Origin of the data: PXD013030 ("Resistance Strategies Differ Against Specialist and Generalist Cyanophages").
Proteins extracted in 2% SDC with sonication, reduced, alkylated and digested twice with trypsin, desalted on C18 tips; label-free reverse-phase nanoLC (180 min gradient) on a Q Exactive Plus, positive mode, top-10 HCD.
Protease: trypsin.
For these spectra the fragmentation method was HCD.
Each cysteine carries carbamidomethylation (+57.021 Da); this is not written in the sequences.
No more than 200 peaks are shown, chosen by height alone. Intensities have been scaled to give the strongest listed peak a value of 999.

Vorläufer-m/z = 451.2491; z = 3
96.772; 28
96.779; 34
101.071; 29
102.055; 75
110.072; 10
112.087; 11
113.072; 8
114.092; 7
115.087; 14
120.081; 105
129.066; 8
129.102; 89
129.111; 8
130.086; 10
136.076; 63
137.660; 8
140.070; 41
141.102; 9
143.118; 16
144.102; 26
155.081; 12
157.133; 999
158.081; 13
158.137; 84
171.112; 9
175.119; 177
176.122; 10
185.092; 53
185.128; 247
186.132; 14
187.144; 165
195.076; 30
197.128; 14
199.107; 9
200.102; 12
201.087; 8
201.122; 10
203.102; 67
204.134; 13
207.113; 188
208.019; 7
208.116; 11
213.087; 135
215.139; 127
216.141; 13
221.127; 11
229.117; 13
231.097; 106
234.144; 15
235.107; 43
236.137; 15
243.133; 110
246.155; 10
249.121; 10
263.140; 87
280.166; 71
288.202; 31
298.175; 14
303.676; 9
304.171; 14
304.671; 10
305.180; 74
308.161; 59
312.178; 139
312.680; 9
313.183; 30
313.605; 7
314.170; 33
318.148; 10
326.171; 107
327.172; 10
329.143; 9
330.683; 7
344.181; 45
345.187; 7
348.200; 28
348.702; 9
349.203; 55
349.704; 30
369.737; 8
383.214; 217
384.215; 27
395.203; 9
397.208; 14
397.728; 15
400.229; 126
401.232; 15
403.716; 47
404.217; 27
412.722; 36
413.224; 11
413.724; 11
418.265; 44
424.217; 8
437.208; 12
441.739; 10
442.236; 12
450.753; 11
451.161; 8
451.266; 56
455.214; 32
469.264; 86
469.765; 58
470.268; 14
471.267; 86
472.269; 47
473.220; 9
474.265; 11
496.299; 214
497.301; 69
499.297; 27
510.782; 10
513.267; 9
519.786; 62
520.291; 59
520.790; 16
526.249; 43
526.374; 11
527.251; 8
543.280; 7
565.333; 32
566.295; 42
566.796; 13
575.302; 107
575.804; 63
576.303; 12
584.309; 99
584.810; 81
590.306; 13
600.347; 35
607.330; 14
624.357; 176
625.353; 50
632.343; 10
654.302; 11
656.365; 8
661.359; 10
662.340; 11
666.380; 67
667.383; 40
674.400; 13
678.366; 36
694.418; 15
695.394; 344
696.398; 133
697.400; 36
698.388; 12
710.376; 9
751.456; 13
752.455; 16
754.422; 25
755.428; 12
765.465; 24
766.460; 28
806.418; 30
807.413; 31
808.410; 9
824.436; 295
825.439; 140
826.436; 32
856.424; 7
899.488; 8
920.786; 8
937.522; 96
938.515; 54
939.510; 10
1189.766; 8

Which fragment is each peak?
175.119 is y1 | 312.178 is y2 | 383.214 is y3 | 496.299 is y4 | 624.357 is y5 | 695.394 is y6 | 348.200 is y6^2 | 824.436 is y7 | 412.722 is y7^2 | 937.522 is y8 | 469.264 is y8^2 | 519.786 is y9^2 | 584.309 is y10^2 | 185.128 is b2 | 314.170 is b3 | 607.330 is y5-17 | 304.171 is y5-17^2 | 678.366 is y6-17 | 806.418 is y7-18 | 807.413 is y7-17 | 403.716 is y7-18^2 | 510.782 is y9-18^2 | 575.302 is y10-18^2 | 632.343 is y11-17^2 | 397.208 is b4-18 | 710.376 is b7-18 | 157.133 is a2 | 187.144 is TL-28 internal | 197.128 is TL-18 internal | 200.102 is AQ internal | 201.087 is EA internal | 203.102 is ET-28 internal | 213.087 is ET-18 internal | 215.139 is TL internal | 231.097 is ET internal | 243.133 is IE internal | 326.171 is IET-18 internal | 329.143 is EAQ internal | 344.181 is IET internal | 101.071 is imm(Q) | 102.055 is imm(E) | 110.072 is imm(H) | 112.087 is imm(R-17) | 158.137 is a2 iso1 | 176.122 is y1 iso1 | 186.132 is b2 iso1 | 216.141 is TL internal iso1 | 304.671 is y5-17^2 iso1 | 313.183 is y2 iso1 | 327.172 is IET-18 internal iso1 | 345.187 is IET internal iso1 | 348.702 is y6^2 iso1 | 384.215 is y3 iso1 | 404.217 is y7-18^2 iso1 | 413.224 is y7^2 iso1 | 413.724 is y7^2 iso2 | 469.765 is y8^2 iso1 | 470.268 is y8^2 iso2 | 497.301 is y4 iso1 | 520.291 is y9^2 iso1 | 520.790 is y9^2 iso2 | 575.804 is y10-18^2 iso1 | 576.303 is y10-18^2 iso2 | 584.810 is y10^2 iso1 | 696.398 is y6 iso1 | 697.400 is y6 iso2 | 808.410 is y7-17 iso1 | 825.439 is y7 iso1 | 826.436 is y7 iso2

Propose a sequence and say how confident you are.
1. AIETLEAQLAHR, confident, 99%

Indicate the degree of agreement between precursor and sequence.
m/z (calc) = 451.2491; error = -0.1 ppm.

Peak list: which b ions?
b2 and b3.